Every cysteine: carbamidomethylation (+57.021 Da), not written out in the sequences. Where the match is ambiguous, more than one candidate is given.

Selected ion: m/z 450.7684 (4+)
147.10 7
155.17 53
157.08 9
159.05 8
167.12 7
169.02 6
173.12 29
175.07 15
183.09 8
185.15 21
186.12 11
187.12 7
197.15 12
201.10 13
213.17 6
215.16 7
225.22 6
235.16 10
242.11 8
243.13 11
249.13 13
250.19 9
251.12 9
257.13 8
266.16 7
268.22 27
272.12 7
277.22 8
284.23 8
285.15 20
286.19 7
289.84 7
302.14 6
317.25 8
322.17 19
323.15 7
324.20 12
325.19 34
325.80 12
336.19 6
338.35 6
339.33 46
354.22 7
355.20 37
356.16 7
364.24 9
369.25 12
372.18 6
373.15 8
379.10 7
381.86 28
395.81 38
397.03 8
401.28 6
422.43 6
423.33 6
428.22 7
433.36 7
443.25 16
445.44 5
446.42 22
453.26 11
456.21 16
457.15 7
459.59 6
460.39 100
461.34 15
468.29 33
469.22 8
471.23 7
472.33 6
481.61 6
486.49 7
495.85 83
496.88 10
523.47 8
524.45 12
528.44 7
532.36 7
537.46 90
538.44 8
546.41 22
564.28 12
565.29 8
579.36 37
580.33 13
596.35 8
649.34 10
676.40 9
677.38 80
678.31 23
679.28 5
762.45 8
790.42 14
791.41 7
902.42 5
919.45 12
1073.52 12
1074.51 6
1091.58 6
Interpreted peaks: y1 = 155.17 | y2 = 268.22 | y3 = 355.20 | y4 = 468.29 | y5 = 596.35 | y12 3+ = 453.26 | b2 = 277.22 | b3 = 443.25 | b5 = 677.38 | b5 2+ = 339.33 | b6 = 790.42 | b6 2+ = 395.81 | b7 = 919.45 | b7 2+ = 460.39 | b8 2+ = 495.85 | b9 = 1091.58 | y5-NH3 = 579.36 | b7-NH3 = 902.42 | b9-H2O = 1073.52 | b9-H2O 2+ = 537.46 | a2 = 249.13 | a5 = 649.34 | b9 2+ or y14 3+ = 546.41 | prec-H2O 4+ = 446.42 | y3 13C = 356.16 | y4 13C = 469.22 | y5-NH3 13C = 580.33 | b5 13C = 678.31 | b6 13C = 791.41
Rank 1: YLR[+10.0083]PHLEATLQLSLK[+8.0142]
Probability: 99%
Lower-ranked matches: none found
Calculated monoisotopic mass: 1799.0424 Da
Protein: Importin-5 (IPO5, O00410)
Residues the ladder does not order: Y1-L2, P4-H5

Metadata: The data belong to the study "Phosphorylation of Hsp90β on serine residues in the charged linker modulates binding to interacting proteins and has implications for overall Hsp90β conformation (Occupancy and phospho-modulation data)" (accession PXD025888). Species of origin: Homo sapiens. The measurements were made on Orbitrap Fusion. Fragment masses are of low resolution, good to about 0.5 m/z.